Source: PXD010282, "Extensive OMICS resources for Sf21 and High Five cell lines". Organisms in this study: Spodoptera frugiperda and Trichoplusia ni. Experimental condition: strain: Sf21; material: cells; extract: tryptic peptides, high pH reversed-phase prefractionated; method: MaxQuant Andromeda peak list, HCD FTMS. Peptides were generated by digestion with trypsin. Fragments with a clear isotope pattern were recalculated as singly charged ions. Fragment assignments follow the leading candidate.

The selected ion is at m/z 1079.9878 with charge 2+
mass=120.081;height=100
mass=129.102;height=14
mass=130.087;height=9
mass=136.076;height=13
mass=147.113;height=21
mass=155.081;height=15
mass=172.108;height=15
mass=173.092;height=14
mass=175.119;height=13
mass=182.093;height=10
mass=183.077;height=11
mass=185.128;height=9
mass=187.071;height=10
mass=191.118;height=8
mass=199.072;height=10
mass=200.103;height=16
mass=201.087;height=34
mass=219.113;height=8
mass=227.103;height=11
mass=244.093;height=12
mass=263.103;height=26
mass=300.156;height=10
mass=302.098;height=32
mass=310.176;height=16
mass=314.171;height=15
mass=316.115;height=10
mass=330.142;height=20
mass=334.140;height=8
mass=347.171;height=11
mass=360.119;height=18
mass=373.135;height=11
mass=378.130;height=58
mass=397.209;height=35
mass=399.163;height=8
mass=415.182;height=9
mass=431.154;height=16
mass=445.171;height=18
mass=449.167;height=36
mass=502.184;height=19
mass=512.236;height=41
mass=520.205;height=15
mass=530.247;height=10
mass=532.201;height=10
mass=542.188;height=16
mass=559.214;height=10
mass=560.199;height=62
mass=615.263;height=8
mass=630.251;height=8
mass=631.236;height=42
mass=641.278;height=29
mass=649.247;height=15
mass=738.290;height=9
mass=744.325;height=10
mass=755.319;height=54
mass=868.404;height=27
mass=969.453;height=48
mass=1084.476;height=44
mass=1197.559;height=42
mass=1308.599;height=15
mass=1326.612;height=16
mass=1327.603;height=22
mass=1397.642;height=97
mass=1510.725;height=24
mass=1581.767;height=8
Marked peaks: 120.08: immonium F | 1397.64: y12 | 560.20: b5-H2O | 378.13: FDD internal | 755.32: y6 | 969.45: y8 | 1084.48: y9 | 631.24: b6-H2O | 1197.56: y10 | 512.24: y4 | 449.17: AFDD internal | 397.21: y3 | 201.09: b2 | 302.10: DDA internal | 641.28: y5 | 868.40: y7 | 263.10: FD internal | 1510.73: y13 | 147.11: y1 | 330.14: b3-H2O | 445.17: b4-H2O | 1326.61: y11 | 310.18: y2 | 649.25: b6 | 1308.60: y11-H2O | 314.17: IAE internal | 173.09: a2 | 129.10: y1-H2O | 136.08: immonium Y | 244.09: NE internal | 183.08: b2-H2O | 744.33: b7-H2O | 187.07: DA internal | 300.16: DAI internal | 185.13: AI internal | 130.09: y1-NH3 | 738.29: y6-NH3 | 415.18: DDAI internal | 334.14: AFD internal | 191.12: AF-CO internal | 219.11: AF internal | 1581.77: y14
Suggested sequence: Q[Deamidated]AFDDAIAELDTLNEDSYK
Confidence in the match: 80%
Next best: QAFDDAIAELDTLNEDSYK picked at isotope +1 (15%)
Either deamidation, or the instrument picked a heavier isotope.
Measured neutral mass: 2157.961 Da